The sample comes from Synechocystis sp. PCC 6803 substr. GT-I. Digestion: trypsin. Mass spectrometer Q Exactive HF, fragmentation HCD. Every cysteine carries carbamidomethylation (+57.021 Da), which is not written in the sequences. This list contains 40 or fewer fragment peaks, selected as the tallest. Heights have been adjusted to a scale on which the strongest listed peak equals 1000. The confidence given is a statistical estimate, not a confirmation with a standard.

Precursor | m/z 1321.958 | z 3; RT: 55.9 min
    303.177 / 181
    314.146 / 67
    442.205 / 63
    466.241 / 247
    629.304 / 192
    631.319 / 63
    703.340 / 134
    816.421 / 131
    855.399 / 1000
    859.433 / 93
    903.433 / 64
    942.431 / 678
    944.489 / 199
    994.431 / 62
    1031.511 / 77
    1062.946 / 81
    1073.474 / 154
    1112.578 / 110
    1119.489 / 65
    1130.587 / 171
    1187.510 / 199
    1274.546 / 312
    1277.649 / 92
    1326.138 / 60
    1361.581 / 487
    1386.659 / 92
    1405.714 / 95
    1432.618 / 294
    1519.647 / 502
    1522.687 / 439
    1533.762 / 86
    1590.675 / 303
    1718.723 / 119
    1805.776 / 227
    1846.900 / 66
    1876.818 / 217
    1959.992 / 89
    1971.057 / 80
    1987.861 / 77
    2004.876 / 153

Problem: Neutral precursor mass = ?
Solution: 3962.852 Da, which is the difference m/z − 1.00728 multiplied by 3.

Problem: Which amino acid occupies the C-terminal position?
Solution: Arginine, R.

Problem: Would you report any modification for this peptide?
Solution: No.

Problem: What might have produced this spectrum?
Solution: LAEFGGQLQSVFQQGQQIQASQASASSNMSPEYYQR (prob. 0.99)

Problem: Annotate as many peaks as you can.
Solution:
- 303.177: y2
- 466.241: y3
- 629.304: y4
- 855.399: y6
- 942.431: y7
- 1073.474: y8
- 1187.510: y9
- 1274.546: y10
- 1361.581: y11
- 1432.618: y12
- 1519.647: y13
- 1590.675: y14
- 1718.723: y15
- 1805.776: y16
- 1876.818: y17
- 2004.876: y18
- 703.340: b7
- 816.421: b8
- 944.489: b9
- 1031.511: b10
- 1130.587: b11
- 1277.649: b12
- 1405.714: b13
- 1533.762: b14
- 1846.900: b17
- 1959.992: b18
- 1987.861: y18-NH3
- 994.431: y18-NH3(2+)
- 1112.578: b11-H2O
- 314.146: QQG internal
- 442.205: QQGQ internal

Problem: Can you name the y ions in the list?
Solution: y2, y3, y4, y6, y7, y8, y9, y10, y11, y12, y13, y14, y15, y16, y17 and y18.

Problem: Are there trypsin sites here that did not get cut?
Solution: Missed sites: 0.

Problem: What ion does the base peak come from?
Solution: That peak, m/z 855.399, is y6: the last 6 residues (PEYYQR), charge 1+.